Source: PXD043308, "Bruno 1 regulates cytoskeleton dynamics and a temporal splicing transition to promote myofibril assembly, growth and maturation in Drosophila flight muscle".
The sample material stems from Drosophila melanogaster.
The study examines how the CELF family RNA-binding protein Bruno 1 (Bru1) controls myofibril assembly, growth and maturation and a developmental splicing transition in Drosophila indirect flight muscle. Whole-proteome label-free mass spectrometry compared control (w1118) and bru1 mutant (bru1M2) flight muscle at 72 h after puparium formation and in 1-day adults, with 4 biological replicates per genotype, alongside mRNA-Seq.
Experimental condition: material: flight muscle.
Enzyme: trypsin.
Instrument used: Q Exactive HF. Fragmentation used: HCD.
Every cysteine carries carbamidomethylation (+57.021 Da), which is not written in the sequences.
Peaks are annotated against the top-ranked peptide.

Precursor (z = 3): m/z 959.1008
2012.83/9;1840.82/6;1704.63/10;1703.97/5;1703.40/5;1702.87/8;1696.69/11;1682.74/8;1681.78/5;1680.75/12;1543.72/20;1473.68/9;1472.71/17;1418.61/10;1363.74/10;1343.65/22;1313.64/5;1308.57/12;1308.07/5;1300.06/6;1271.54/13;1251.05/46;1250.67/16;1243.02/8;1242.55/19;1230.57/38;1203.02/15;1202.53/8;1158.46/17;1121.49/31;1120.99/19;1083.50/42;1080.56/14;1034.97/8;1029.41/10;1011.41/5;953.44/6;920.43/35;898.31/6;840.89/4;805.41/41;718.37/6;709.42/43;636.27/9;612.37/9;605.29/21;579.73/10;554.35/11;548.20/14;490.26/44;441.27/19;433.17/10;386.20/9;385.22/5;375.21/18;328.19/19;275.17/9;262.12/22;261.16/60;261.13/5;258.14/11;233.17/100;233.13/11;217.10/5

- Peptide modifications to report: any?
  None to report.

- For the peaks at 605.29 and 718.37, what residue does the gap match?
  The spacing comes out at 113.08. That corresponds to leucine or isoleucine (L/I), residue mass 113.08.

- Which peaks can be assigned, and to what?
  233.17 → a(2)
258.14 → y(2)-NH3
261.16 → b(2)
262.12 → int(FN)
275.17 → y(2)
375.21 → b(3)
386.20 → y(3)-NH3
433.17 → int(PYGD)
490.26 → y(4)
548.20 → int(PYGDD)
605.29 → y(5)
718.37 → y(6)
805.41 → y(7)
840.89 → y(14)++
920.43 → y(8)
953.44 → p-NH3+++
1034.97 → y(17)++
1083.50 → y(9)
1120.99 → y(19)++
1121.49 → y(19)++ isotope
1202.53 → y(20)++
1230.57 → y(10)
1242.55 → y(21)-NH3++
1251.05 → y(21)++
1308.07 → y(22)++
1308.57 → y(22)++ isotope
1343.65 → y(11)
1472.71 → y(12)
1543.72 → y(13)
1840.82 → y(15)

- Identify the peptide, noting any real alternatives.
  IFNPYGDDICHAELFYDSLDSQQK - 99%

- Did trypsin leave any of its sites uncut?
  No, none.

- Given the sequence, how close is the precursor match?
  0.0 ppm, based on a calculated m/z of 959.1008.

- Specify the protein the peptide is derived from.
  Protein Obscurin (Obsc, A8DYP0), residues 2792 to 2815.